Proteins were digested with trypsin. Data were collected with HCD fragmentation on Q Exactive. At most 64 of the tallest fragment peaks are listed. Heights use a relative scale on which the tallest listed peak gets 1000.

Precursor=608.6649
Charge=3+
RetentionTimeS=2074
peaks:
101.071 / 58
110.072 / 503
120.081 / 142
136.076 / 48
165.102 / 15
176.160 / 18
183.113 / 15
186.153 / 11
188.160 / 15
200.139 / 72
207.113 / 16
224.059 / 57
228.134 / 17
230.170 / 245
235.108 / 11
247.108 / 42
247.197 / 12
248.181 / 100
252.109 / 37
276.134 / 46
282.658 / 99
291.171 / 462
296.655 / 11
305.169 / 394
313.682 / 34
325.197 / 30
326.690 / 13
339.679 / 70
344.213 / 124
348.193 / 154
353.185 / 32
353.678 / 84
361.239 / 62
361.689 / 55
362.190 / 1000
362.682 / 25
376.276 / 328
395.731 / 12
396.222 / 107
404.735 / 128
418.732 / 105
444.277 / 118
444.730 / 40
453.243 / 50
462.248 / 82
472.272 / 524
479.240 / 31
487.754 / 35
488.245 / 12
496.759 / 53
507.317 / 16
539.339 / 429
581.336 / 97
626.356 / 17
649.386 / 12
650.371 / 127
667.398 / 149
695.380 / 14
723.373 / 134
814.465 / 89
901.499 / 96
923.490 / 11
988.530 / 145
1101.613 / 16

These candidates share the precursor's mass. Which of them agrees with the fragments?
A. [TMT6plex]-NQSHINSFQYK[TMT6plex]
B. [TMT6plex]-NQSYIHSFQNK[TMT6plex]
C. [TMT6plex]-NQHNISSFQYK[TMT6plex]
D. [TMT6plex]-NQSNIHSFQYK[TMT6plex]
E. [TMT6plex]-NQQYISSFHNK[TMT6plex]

Candidate C: [TMT6plex]-NQHNISSFQYK[TMT6plex]. b and y ions that find a matching peak: 9 for A, 3 for B, 15 for C, 9 for D and 3 for E.

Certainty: 99%
Labelled peaks: 376.28 y(1), 539.34 y(2), 667.40 y(3), 814.47 y(4), 901.50 y(5), 988.53 y(6), 1101.61 y(7), 344.21 b(1), 472.27 b(2), 305.17 b(3)^2, 723.37 b(4), 362.19 b(4)^2, 418.73 b(5)^2, 923.49 b(6), 462.25 b(6)^2, 649.39 y(3)-H2O, 650.37 y(3)-NH3, 296.66 b(3)-NH3^2, 353.19 b(4)-H2O^2, 353.68 b(4)-NH3^2, 453.24 b(6)-H2O^2, 496.76 b(7)-H2O^2, 444.28 a(2), 581.34 a(3), 695.38 a(4), 200.14 internal NI-CO, 207.11 internal SF-CO, 228.13 internal NI, 235.11 internal SF, 252.11 internal HN, 276.13 internal FQ, 101.07 imm. Q, 110.07 imm. H, 120.08 imm. F, 136.08 imm. Y, 230.17 cleaved tag